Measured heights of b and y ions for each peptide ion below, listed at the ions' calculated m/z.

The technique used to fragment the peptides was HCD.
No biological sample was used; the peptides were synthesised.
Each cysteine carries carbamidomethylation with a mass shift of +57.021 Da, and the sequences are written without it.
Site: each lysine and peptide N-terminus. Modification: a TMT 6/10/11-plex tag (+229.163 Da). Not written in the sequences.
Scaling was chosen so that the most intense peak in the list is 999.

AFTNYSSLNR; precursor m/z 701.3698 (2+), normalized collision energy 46
175.119	999	y(1)
289.162	120	y(2)
301.207	769	b(1)
402.246	70	y(3)
448.276	460	b(2)
489.278	70	y(4)
549.323	360	b(3)
576.310	90	y(5)
663.366	779	b(4)
739.373	50	y(6)
826.430	140	b(5)
853.416	50	y(7)
913.462	70	b(6)
954.464	50	y(8)
1000.494	30	b(7)
1101.532	30	y(9)
1227.621	30	b(9)

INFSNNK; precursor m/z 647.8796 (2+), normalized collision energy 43
343.254	999	b(1)
376.276	599	y(1)
457.297	874	b(2)
490.319	325	y(2)
604.366	637	b(3)
691.398	637	b(4)
805.441	162	b(5)
838.462	237	y(5)
919.484	112	b(6)
952.505	325	y(6)

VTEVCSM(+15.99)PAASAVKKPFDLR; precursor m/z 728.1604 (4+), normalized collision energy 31
175.119	20	y(1)
288.203	500	y(2)
329.239	20	b(1)
430.286	10	b(2)
540.340	10	y(10)^3
559.329	160	b(3)
620.049	310	y(13)^3
647.351	30	y(5)
658.397	210	b(4)
669.060	50	y(14)^3
681.437	10	y(7)^2
698.071	50	y(15)^3
730.971	30	y(8)^2
751.415	30	y(16)^3
755.097	20	b(15)^3
766.490	40	y(9)^2
810.006	100	y(10)^2
818.428	140	b(5)
845.524	190	y(11)^2
861.134	20	y(19)^3
874.813	340	b(18)^3
881.043	90	y(12)^2
905.460	110	b(6)
912.508	20	b(19)^3
929.569	999	y(13)^2
1003.087	30	y(14)^2
1046.603	40	y(15)^2
1052.495	110	b(7)
1126.618	10	y(16)^2

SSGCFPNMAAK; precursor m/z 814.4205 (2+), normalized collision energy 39
317.202	410	b(1)
376.276	519	y(1)
404.234	300	b(2)
447.313	460	y(2)
461.256	360	b(3)
518.350	280	y(3)
621.286	999	b(4)
649.390	170	y(4)
763.433	80	y(5)
768.355	470	b(5)
860.486	370	y(6)
865.408	60	b(6)
979.451	420	b(7)
1007.555	50	y(7)
1110.491	100	b(8)
1181.528	60	b(9)
1224.607	20	y(9)
1252.565	20	b(10)
1311.639	20	y(10)

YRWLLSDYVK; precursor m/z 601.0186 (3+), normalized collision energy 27
319.707	20	y(3)^2
376.276	220	y(1)
420.737	30	y(5)^2
424.753	30	b(4)^2
475.344	120	y(2)
481.295	80	b(5)^2
524.811	30	b(6)^2
533.821	60	y(7)^2
582.324	999	b(7)^2
638.407	430	y(3)
663.856	80	b(8)^2
713.390	90	b(9)^2
735.414	30	b(3)
753.434	50	y(4)
840.466	70	y(5)

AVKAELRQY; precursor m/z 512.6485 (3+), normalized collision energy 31
182.081	85	y(1)
301.207	64	b(1)
310.140	42	y(2)
379.270	85	b(3)^2
400.276	64	b(2)
414.789	106	b(4)^2
479.310	999	b(5)^2
535.852	319	b(6)^2
568.835	64	y(7)^2
579.325	404	y(4)
613.903	128	b(7)^2
618.369	128	y(8)^2
708.367	21	y(5)
779.405	42	y(6)

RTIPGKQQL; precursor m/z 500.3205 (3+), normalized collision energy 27
132.102	83	y(1)
193.639	83	b(1)^2
244.163	416	b(2)^2
260.160	139	y(2)
300.705	472	b(3)^2
349.232	111	b(4)^2
450.279	999	y(6)^2
556.371	222	b(6)^2
600.403	166	b(3)
620.401	333	b(7)^2
899.551	194	y(6)

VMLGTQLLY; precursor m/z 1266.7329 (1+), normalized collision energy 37
329.239	759	b(1)
460.279	999	b(2)
573.363	450	b(3)
630.385	450	b(4)
731.432	390	b(5)
859.491	589	b(6)
972.575	190	b(7)
1085.659	40	b(8)

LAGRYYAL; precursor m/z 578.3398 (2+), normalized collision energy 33
132.102	333	y(1)
203.139	476	y(2)
314.211	714	b(4)^2
343.254	650	b(1)
366.202	48	y(3)
395.742	301	b(5)^2
414.291	254	b(2)
471.313	95	b(3)
477.274	539	b(6)^2
512.792	999	b(7)^2
627.414	63	b(4)
742.388	190	y(6)
813.425	824	y(7)
953.541	48	b(6)
1024.578	48	b(7)

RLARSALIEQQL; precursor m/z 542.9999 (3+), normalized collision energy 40
132.102	200	y(1)
260.160	40	y(2)
363.750	40	b(4)^2
386.271	50	b(1)
407.266	30	b(5)^2
442.785	160	b(6)^2
499.327	589	b(7)^2
555.869	330	b(8)^2
620.390	999	b(9)^2
684.420	400	b(10)^2
748.449	60	b(11)^2